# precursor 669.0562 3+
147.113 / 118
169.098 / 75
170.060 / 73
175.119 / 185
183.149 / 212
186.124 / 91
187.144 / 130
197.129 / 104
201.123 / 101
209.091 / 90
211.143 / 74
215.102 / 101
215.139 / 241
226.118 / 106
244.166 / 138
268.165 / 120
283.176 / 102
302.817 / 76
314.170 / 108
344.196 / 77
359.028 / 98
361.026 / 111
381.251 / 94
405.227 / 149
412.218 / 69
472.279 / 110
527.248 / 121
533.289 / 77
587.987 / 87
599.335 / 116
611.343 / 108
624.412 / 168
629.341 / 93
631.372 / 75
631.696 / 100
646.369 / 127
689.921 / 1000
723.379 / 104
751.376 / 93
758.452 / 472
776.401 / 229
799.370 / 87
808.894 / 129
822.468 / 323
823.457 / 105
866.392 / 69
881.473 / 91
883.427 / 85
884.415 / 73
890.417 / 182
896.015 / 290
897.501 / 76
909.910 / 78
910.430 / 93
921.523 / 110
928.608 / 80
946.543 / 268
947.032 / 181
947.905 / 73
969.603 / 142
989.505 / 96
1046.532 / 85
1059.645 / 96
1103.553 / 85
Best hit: ITFQHPGRVPLILNMIR
Conf.: 99%
PTMs: none | Formula: C92H153N27O21S | Intensity explained: 44% | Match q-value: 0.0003 | Protein match: Mediator of RNA polymerase II transcription subunit 1 (Med1, Q925J9) | Position in protein: 396-412 | Organism: Mus musculus | Order taken from the database: P6-V9, P10-I12, N14-I16
Fragment annotation:
175.119,y1
533.289,y4
646.369,y5
969.603,y8
689.921,y12++
758.452,y13++
822.468,y14++
896.015,y15++
946.543,y16++
215.139,b2
314.170,b5++
629.341,y5-NH3
197.129,b2-H2O
344.196,b3-H2O
187.144,a2
183.149,PL-CO internal
211.143,PL internal

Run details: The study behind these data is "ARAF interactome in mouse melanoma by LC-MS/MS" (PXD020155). The sample originates from Mus musculus. Sample conditions: strain: NRAS-mutated mouse melanoma cells; material: cultured melanoma cells; medium: HAM F-12 with 10% fetal bovine serum; extract: anti-ARAF immunoprecipitation, on-bead tryptic digest. Digestion enzyme: trypsin. These are HCD spectra acquired on Q Exactive HF-X.